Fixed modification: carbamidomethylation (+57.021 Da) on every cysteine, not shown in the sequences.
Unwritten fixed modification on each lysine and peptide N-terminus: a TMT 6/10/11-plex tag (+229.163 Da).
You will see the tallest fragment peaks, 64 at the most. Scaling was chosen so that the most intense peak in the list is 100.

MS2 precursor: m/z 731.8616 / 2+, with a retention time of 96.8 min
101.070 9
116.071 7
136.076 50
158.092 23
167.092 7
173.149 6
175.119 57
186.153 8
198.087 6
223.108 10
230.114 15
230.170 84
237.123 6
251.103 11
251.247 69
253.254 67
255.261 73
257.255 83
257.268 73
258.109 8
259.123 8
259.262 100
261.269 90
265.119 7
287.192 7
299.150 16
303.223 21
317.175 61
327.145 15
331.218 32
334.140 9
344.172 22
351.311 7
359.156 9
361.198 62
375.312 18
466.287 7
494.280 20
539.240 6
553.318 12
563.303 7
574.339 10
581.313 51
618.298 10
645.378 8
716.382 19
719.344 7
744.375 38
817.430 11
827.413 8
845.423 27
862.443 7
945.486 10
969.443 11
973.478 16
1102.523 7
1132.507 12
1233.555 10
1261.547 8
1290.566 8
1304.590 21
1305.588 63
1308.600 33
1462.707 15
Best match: TYSYTQEWR
Posterior probability: 99%
Modified residues: only the fixed ones
Calculated mass: 1461.7091 Da
Matched intensity: 41%
Taxon: Mytilus galloprovincialis
Neutral mass: 1461.709 Da
Order taken from the database: none
Ions assigned:
101.070 9 Q immonium
116.071 7 ?
136.076 50 Y immonium
158.092 23 y1-NH3
167.092 7 ?
173.149 6 ?
175.119 57 y1
186.153 8 ?
198.087 6 ?
223.108 10 ?
230.114 15 ?
230.170 84 intact tag
237.123 6 ?
251.103 11 ?
251.247 69 ?
253.254 67 ?
255.261 73 ?
257.255 83 ?
257.268 73 ?
258.109 8 ?
259.123 8 ?
259.262 100 ?
261.269 90 ?
265.119 7 ?
287.192 7 ?
299.150 16 ?
303.223 21 a1
317.175 61 ?
327.145 15 ?
331.218 32 b1
334.140 9 ?
344.172 22 y2-NH3
351.311 7 ?
359.156 9 int(TQE)
361.198 62 y2
375.312 18 ?
466.287 7 a2
494.280 20 b2
539.240 6 ?
553.318 12 a3
563.303 7 b3-H2O
574.339 10 ?
581.313 51 b3
618.298 10 y4
645.378 8 ?
716.382 19 a4
719.344 7 y5
744.375 38 b4
817.430 11 a5
827.413 8 b5-H2O
845.423 27 b5
862.443 7 ?
945.486 10 a6
969.443 11 y7
973.478 16 b6
1102.523 7 b7
1132.507 12 y8
1233.555 10 ?
1261.547 8 ?
1290.566 8 ?
1304.590 21 ?
1305.588 63 ?
1308.600 33 ?
1462.707 15 precursor

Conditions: The sample was taken from Mytilus galloprovincialis. Sample conditions: material: oocytes; multiplexed conditions: seawater control, DMSO 1.5 M, ethylene glycol 1.5 M, each cryoprotectant with flash freezing or monitored slow freezing; fraction: 3. The protease used was trypsin. Spectra were acquired on LTQ Orbitrap Elite.